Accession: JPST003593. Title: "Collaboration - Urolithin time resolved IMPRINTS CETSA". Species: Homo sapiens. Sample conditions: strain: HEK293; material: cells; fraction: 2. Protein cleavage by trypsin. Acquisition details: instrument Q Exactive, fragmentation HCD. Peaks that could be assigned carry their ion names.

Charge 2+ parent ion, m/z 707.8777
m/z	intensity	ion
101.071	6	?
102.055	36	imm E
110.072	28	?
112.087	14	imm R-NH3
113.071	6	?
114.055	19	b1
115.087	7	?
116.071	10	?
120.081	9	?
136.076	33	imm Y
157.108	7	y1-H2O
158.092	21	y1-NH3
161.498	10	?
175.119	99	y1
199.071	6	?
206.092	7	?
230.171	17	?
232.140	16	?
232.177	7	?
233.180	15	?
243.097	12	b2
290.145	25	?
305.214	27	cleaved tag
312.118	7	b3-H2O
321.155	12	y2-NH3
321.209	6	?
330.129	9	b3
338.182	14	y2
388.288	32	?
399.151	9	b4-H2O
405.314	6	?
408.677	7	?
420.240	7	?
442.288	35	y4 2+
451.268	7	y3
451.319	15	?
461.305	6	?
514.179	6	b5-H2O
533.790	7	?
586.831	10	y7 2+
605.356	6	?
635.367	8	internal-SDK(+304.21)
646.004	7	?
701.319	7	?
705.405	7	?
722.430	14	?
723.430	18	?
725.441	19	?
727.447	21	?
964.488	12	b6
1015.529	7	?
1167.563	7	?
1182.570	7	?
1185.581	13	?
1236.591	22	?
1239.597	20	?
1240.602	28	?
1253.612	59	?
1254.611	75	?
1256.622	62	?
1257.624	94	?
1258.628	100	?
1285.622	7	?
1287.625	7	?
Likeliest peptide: (+42.01)-AESSDK(+304.21)LYR
Confidence: near certain, 99%
Modified residues: acetylation on the N-terminus and a TMTpro tag on K6
Error: -1.1 ppm
Share of listed intensity explained: 31%
Bond coverage: 7 of 8
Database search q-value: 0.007
Taxon: Homo sapiens
Neutral mass: 1413.741 Da